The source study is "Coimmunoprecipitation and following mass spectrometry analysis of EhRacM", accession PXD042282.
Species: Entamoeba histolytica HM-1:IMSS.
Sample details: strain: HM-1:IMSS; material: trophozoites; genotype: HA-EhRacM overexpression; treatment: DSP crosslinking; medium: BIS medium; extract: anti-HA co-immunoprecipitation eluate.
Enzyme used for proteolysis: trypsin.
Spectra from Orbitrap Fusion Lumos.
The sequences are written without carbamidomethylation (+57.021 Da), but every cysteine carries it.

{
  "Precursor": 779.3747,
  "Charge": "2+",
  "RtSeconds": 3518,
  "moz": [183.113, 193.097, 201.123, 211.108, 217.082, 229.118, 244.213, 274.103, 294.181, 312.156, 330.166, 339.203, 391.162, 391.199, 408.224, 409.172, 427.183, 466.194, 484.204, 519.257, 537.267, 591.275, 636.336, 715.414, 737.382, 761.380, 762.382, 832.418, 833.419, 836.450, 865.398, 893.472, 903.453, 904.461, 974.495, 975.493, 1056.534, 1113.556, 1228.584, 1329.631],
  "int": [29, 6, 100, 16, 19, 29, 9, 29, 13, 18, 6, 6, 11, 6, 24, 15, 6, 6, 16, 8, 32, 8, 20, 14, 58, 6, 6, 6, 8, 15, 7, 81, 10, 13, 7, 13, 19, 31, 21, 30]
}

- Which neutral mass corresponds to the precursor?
  In daltons, 1556.735, from (m/z − 1.00728) × 2.

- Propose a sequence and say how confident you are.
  {"EVTDGYGVTVENFK": "99%"}

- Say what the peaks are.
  [(201.123, "a(2)+"), (211.108, "b(2)-H2O+"), (217.082, "int TD"), (229.118, "b(2)+"), (274.103, "int TDG"), (294.181, "y(2)+"), (312.156, "b(3)-H2O+"), (330.166, "b(3)+"), (391.162, "int ENF"), (391.199, "y(3)-NH3+"), (408.224, "y(3)+"), (427.183, "b(4)-H2O+"), (484.204, "b(5)-H2O+"), (519.257, "y(4)-H2O+"), (537.267, "y(4)+"), (636.336, "y(5)+"), (737.382, "y(6)+"), (836.450, "y(7)+"), (893.472, "y(8)+"), (1056.534, "y(9)+"), (1113.556, "y(10)+"), (1228.584, "y(11)+"), (1329.631, "y(12)+")]

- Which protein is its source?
  Cortexillin, putative (EHI_104560, B1N341), residues 150 to 163 (shared; other genes: 1).

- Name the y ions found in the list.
  y2, y3, y4, y5, y6, y7, y8, y9, y10, y11 and y12.

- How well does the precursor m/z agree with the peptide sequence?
  The calculated m/z equals 779.3752; accordingly, the error equals -0.6 ppm.